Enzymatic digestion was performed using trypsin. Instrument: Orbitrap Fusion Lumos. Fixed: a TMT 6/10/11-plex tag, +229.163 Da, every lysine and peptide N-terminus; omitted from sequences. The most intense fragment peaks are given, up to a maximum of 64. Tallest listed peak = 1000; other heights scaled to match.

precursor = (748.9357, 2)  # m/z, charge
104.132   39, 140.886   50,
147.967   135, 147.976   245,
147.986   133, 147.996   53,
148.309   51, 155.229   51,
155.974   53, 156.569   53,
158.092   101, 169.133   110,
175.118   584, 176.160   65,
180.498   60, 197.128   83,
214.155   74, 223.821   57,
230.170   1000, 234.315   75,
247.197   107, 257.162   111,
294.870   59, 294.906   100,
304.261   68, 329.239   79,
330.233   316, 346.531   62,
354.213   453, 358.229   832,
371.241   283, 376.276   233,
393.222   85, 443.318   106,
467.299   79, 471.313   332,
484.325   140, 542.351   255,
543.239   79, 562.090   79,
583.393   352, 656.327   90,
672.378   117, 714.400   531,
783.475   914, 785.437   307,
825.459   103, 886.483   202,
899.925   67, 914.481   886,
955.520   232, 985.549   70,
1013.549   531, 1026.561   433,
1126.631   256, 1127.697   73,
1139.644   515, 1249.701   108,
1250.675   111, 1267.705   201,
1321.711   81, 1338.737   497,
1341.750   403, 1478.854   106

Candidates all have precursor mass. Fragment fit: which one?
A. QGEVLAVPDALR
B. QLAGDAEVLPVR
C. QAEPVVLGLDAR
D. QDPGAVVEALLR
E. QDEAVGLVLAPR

Choose B, QLAGDAEVLPVR. Matched b and y ion counts: 3 for A, 16 for B, 3 for C, 3 for D and 3 for E.

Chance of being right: 99%
Identified fragments: 158.092 (y1-NH3); 169.133 (int PV-CO); 175.118 (y1); 197.128 (int PV); 230.170 (cleaved tag); 257.162 (y2-NH3); 330.233 (a1); 354.213 (y3-NH3); 358.229 (b1); 371.241 (y3); 443.318 (a2); 467.299 (y4-NH3); 471.313 (b2); 484.325 (y4); 542.351 (b3); 583.393 (y5); 714.400 (b5); 783.475 (y7); 785.437 (b6); 886.483 (a7); 914.481 (b7); 955.520 (y9); 985.549 (a8); 1013.549 (b8); 1026.561 (y10); 1126.631 (b9); 1139.644 (y11)